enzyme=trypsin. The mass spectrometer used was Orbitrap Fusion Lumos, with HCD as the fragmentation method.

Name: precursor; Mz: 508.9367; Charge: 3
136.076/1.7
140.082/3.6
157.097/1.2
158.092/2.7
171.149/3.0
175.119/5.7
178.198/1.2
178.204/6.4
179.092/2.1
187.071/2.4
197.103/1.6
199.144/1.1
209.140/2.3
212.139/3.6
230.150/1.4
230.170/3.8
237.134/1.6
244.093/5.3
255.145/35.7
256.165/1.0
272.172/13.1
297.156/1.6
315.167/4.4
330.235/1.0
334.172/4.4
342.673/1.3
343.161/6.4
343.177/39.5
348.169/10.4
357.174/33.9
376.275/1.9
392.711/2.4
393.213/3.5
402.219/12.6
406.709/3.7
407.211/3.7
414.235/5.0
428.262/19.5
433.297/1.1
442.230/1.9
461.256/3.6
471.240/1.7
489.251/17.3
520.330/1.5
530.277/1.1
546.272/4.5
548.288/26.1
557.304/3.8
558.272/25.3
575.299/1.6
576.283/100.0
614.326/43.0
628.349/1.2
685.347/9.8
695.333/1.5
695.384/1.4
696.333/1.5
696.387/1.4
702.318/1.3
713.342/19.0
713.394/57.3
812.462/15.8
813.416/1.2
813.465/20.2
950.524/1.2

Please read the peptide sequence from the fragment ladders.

Precursor m/z = 508.9367, charge = 3+, neutral mass = 1523.788 Da.

Beginning at water plus a proton (19.018), read the y ions from the C-terminus:
y1 175.119: +156.101 = R
y2 272.172: +97.053 = P
y? 428.262: +156.090 = a gap that could be R, or G + V
y? 557.304: +129.042 = E
y? 614.326: +57.022 = G
y? 713.394: +99.068 = V
y? 812.462: +99.068 = V
Going from the last y ion to the whole peptide (MH+): 712.33 = a gap of unknown composition

Starting from a proton (1.007), the b series reads from the N-terminus:
b2 402.219: +401.212 = a gap that could be D + G, after taking off the terminal +229.16
b3 489.251: +87.032 = S
b4 576.283: +87.032 = S
b5 713.342: +137.059 = H

That gives [401.212 Da]SSHVVGE[156.090 Da]PR; these steps do not settle the rest.

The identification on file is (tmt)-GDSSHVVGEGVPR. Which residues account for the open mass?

Gap 401.212 -> (tmt)-GD (401.211)
Gap 156.090 -> GV (156.090)
The peptide's calculated mass is 1523.790 Da.

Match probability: 0.99
Marked peaks: 576.283 is b4; 713.394 is y7; 614.326 is y6; 255.145 is y2-17; 357.174 is b5(2+); 548.288 is a4; 558.272 is b4-18; 428.262 is y4; 713.342 is b5; 489.251 is b3; 812.462 is y8; 272.172 is y2; 402.219 is b2; 348.169 is b5-18(2+); 685.347 is a5; 343.161 is internal VGEG; 175.119 is y1; 244.093 is internal GEG; 557.304 is y5; 230.170 is intact tag; 407.211 is b6(2+)+i; 406.709 is b6(2+); 461.256 is a3; 171.149 is internal VV-28; 158.092 is y1-17; 187.071 is internal GE; 209.140 is internal HV-28; 471.240 is b3-18; 237.134 is internal HV; 695.333 is b5-18; 695.384 is y7-18; 157.097 is internal VG; 199.144 is internal VV; 256.165 is internal VVG